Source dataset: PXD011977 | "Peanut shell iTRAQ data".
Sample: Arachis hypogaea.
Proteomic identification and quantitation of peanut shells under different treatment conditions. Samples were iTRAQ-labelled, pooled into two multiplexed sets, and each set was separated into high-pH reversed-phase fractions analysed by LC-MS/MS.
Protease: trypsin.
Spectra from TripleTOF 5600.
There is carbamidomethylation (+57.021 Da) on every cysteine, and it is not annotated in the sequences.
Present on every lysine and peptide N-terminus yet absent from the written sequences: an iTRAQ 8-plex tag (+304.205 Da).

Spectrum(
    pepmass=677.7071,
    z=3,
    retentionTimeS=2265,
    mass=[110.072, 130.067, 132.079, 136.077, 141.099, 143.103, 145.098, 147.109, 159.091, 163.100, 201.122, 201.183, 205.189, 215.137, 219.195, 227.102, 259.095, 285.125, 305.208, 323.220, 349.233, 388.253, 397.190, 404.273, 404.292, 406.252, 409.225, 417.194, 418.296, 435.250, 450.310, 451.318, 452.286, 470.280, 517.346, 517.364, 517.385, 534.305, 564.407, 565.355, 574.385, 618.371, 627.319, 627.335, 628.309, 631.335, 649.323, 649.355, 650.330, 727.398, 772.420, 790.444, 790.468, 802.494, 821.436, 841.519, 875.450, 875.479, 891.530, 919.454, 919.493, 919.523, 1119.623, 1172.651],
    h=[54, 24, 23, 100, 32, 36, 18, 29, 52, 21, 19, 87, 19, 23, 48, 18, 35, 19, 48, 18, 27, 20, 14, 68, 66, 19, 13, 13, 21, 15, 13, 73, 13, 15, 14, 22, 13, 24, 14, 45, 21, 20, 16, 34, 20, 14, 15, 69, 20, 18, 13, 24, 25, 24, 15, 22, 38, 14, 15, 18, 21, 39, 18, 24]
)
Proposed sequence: VLGTDELSAYLNK, near certain
Modified residues: only the fixed ones; Chemical formula: C77[13C]14H151N21[15N]2O28; Monoisotopic mass: 2030.1509 Da; Precursor mass error: -25.3 ppm; Matched intensity: 24%; Bond coverage: 9 of 12; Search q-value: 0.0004; Residues the ladder does not order: T4-D5, L7-S8, Y10-L11
Fragment ions: 136.077: immonium Y | 404.273: b1 | 451.318: y1 | 517.364: b2 | 565.355: y2 | 574.385: b3 | 790.468: b5 | 841.519: y4 | 919.493: b6 | 1119.623: b8 | 1172.651: b9-H2O